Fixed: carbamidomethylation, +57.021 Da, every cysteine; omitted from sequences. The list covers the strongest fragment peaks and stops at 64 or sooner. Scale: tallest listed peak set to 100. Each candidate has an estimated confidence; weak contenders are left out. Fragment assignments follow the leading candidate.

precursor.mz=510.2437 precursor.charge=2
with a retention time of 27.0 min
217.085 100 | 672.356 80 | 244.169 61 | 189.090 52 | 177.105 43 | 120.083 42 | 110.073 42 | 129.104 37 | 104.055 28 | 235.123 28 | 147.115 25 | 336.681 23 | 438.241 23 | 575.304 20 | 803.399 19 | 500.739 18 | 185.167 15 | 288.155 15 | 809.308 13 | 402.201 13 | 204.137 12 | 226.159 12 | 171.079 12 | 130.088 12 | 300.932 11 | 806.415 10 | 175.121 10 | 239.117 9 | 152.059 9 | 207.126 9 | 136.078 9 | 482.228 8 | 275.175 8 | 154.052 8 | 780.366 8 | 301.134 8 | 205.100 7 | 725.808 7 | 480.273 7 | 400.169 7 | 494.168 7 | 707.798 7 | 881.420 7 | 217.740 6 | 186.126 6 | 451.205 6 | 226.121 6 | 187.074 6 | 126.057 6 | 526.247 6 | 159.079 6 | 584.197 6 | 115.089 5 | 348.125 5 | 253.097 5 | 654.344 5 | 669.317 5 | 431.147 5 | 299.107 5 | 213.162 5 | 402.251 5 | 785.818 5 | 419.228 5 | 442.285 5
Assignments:
- y1, 147.115
- y2, 204.137
- y3, 275.175
- y4, 438.241
- y5, 575.304
- y5++, 288.155
- y6, 672.356
- y6++, 336.681
- y7, 803.399
- y7++, 402.201
- b2, 217.085
- b3, 348.125
- y1-H2O, 129.104
- y1-NH3, 130.088
- y2-H2O, 186.126
- a2, 189.090
- internal PH-CO, 207.126
- internal PH, 235.123
- internal HY, 301.134
- internal PHYAG, 526.247
- M immonium, 104.055
- H immonium, 110.073
- Y immonium, 136.078
Top hit: SEMPHYAGK (0.99)
Mods: none
Monoisotopic mass: 1018.4542 Da
Explained intensity: 57%
Bonds covered: 7 of 8
Observed mass: 1018.473 Da
Order taken from the database: S1-E2

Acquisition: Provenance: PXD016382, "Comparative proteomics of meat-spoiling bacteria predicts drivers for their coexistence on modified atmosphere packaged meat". Sample details: material: bacterial cells; medium: meat simulation medium; time: exponential growth phase. Digest: trypsin. Acquisition: HCD on Q Exactive HF-X.